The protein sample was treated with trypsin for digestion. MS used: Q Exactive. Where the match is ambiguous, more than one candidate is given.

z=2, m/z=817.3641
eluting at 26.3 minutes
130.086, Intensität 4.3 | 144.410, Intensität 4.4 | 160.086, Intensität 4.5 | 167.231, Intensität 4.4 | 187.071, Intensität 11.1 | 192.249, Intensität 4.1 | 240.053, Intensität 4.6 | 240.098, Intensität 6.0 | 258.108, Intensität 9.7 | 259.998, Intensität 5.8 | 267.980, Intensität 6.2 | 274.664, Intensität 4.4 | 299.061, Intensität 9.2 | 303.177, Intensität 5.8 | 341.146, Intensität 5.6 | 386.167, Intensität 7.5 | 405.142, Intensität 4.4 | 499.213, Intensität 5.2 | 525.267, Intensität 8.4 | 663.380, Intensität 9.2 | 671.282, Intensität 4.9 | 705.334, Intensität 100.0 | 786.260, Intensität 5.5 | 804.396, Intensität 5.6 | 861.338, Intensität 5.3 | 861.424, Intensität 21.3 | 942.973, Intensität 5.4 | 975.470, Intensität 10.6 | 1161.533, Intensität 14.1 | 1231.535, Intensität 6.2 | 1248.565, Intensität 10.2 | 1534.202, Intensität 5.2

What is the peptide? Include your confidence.
GEAGASGENGVPGTM[+15.9949]GAR
Assignment confidence: confident, 98%

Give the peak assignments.
187.07 b2
240.10 b3-H2O
258.11 b3
303.18 y3
386.17 b5
705.33 y7
804.40 y8
861.42 y9
975.47 y10
1161.53 y12
1231.54 y13-NH3
1248.57 y13

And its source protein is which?
Collagen, type I, alpha 1b (COL1A1, A0A671YFV1), residues 271 to 288.

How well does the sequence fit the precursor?
The computed m/z is 817.3654; the error is therefore -1.6 ppm.

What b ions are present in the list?
b2, b3 and b5.